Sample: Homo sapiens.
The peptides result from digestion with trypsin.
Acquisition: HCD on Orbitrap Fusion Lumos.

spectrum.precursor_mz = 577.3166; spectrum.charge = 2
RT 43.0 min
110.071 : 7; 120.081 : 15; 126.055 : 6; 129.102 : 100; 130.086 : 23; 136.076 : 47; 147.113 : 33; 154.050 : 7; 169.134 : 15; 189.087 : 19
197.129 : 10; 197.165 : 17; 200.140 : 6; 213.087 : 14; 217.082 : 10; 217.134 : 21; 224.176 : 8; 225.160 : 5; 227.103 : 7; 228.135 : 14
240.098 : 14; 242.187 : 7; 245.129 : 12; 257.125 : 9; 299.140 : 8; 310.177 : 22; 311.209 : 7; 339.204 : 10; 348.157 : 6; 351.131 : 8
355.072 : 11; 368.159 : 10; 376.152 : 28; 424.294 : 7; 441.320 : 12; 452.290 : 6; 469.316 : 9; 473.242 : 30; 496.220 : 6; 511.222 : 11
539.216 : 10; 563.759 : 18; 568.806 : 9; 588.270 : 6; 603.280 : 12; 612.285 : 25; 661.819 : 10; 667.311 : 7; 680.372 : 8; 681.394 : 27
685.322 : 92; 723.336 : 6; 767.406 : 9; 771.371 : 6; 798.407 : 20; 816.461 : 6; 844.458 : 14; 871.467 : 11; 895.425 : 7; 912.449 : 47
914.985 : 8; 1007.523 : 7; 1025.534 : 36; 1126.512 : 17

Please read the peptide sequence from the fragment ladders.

Given a precursor m/z of 577.3166 and a charge of 2+, the neutral mass equals 1152.619 Da.

y ions in order from the C-terminus, measured from water plus a proton (19.018):
y1 147.113: +128.095 = K
y2 310.177: +163.064 = Y
y3 473.242: +163.065 = Y
y4 588.270: +115.028 = D
y5 685.322: +97.052 = P
y6 798.407: +113.085 = L/I
y7 912.449: +114.042 = N
y8 1025.534: +113.085 = L/I
MH+ - last y ion: 128.09 = K

b-ion ladder, read starting at the N-terminus, from a single proton (1.007):
b2 242.187: +241.180 = a gap (could be K + L/I, in either order)
b4 469.316: +227.129 = a gap (could be A + R, or L/I + N, or Q + V, in either order)
b6 681.394: +212.078 = a gap (could be D + P, in either order)
b7 844.458: +163.064 = Y
b8 1007.523: +163.065 = Y
Subtract the last b ion from the whole peptide (MH+, less water): 128.09 = K

KLNLPDYYK matches; calculated mass 1152.618 Da. The mass differences alone cannot distinguish L from I.

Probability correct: 99%
What each peak is: 129.102 is y1-18, 130.086 is y1-17, 136.076 is imm(Y), 147.113 is y1, 200.140 is internal LN-28, 213.087 is internal PD, 224.176 is b2-18, 225.160 is b2-17, 228.135 is internal LN, 242.187 is b2, 310.177 is y2, 339.204 is b3-17, 376.152 is internal PDY, 441.320 is a4, 452.290 is b4-17, 469.316 is b4, 473.242 is y3, 539.216 is internal PDYY, 568.806 is parent-17^2+, 588.270 is y4, 667.311 is y5-18, 681.394 is b6, 685.322 is y5, 798.407 is y6, 816.461 is a7, 844.458 is b7, 895.425 is y7-17, 912.449 is y7, 1007.523 is b8, 1025.534 is y8